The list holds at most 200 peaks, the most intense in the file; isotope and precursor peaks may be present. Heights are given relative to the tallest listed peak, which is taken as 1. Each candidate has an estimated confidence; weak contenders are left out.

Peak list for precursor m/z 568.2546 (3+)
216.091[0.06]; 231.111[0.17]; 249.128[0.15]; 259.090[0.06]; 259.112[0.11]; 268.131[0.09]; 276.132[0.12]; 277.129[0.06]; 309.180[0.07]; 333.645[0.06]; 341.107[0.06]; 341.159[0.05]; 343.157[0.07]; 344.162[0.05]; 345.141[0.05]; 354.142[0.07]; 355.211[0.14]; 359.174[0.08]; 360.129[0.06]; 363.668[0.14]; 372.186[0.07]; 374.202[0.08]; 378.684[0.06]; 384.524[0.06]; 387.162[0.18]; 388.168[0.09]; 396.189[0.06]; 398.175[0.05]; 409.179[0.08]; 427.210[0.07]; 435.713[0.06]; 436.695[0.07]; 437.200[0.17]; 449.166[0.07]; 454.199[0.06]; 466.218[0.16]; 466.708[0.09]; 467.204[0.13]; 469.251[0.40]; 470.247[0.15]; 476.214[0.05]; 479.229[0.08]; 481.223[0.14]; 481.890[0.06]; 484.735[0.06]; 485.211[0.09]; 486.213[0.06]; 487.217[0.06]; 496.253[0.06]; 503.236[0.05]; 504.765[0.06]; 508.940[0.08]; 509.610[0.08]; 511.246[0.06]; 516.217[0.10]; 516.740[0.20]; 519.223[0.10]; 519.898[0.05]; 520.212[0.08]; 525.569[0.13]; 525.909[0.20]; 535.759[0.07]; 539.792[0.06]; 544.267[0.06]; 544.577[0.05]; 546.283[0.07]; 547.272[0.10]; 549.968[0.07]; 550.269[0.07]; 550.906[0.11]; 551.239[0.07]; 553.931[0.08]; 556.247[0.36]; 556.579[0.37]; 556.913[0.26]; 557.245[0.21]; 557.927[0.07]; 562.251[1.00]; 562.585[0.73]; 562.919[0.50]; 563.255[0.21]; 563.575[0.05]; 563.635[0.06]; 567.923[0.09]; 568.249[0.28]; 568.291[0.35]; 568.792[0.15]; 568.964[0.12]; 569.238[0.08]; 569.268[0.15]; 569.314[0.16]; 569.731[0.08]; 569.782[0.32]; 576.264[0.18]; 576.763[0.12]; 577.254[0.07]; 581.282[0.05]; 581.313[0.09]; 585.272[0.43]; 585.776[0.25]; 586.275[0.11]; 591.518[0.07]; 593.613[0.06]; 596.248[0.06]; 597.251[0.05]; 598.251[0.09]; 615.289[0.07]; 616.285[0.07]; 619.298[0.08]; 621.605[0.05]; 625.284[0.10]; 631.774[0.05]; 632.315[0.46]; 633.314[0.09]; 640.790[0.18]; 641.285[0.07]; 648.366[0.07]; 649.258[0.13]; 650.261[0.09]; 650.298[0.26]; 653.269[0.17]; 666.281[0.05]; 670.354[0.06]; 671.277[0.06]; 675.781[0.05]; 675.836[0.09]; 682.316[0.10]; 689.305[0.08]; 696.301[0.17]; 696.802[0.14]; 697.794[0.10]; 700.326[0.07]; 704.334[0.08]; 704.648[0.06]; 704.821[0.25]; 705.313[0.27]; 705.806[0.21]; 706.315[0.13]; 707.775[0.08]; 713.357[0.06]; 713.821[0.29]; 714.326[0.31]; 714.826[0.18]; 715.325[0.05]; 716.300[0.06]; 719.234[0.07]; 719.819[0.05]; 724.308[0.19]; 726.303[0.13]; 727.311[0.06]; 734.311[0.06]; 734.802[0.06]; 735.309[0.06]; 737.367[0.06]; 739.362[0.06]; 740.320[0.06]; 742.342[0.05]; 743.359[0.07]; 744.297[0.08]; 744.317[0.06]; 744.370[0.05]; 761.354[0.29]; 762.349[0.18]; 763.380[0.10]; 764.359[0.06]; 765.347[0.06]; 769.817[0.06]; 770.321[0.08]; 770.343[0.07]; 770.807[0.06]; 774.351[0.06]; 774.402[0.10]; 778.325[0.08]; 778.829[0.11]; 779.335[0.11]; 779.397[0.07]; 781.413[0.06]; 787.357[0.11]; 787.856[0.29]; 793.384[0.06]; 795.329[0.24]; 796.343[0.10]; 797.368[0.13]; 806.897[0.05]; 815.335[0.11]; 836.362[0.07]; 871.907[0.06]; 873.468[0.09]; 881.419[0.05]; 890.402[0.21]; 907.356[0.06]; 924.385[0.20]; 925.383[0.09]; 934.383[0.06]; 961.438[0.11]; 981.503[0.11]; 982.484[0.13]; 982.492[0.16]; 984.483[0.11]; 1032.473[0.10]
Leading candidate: EFQEHAAEEYNHAK
Estimated probability: 99%
Modifications: none
Molecular formula: C74H103N21O26
Theoretical neutral mass: 1701.7383 Da
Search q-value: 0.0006
Observed mass: 1701.742 Da
Order taken from the database: Q3-E4, H12-A13
Explained peaks: 259.090 (internal EE), 276.132 (internal FQ), 355.211 (y3), 387.162 (b3-H2O), 388.168 (b3-H2O M+1), 398.175 (b7-H2O++), 436.695 (y7-H2O++), 469.251 (y4), 476.214 (y12+++), 481.223 (y8++), 486.213 (internal YNHA), 516.740 (y9++), 562.251 (parent-H2O+++), 562.585 (parent-H2O+++ M+1), 562.919 (parent-H2O+++ M+2), 563.255 (parent-H2O+++ M+3), 576.264 (y10-H2O++), 576.763 (y10-H2O++ M+1), 585.272 (y10++), 585.776 (y10++ M+1), 586.275 (y10++ M+2), 615.289 (y5-NH3), 632.315 (y5), 633.314 (y5 M+1), 640.790 (y11-H2O++), 653.269 (b5-H2O), 671.277 (b5), 704.821 (y12-H2O++), 705.313 (y12-NH3++), 713.821 (y12++), 714.326 (y12++ M+1), 714.826 (y12++ M+2), 715.325 (y12++ M+3), 724.308 (b6-H2O), 761.354 (y6), 769.817 (b13-H2O++), 770.321 (b13-H2O++ M+1), 778.829 (b13++), 779.335 (b13++ M+1), 787.357 (y13++), 890.402 (y7), 924.385 (b8-H2O), 925.383 (b8-H2O M+1), 961.438 (y8), 1032.473 (y9)

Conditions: Material from Phocaeicola dorei CL02T00C15 was analysed. Sample details: strain: CL02T00C15; medium: SAB+ broth. The enzyme used for digestion was trypsin. Data were collected on timsTOF Pro.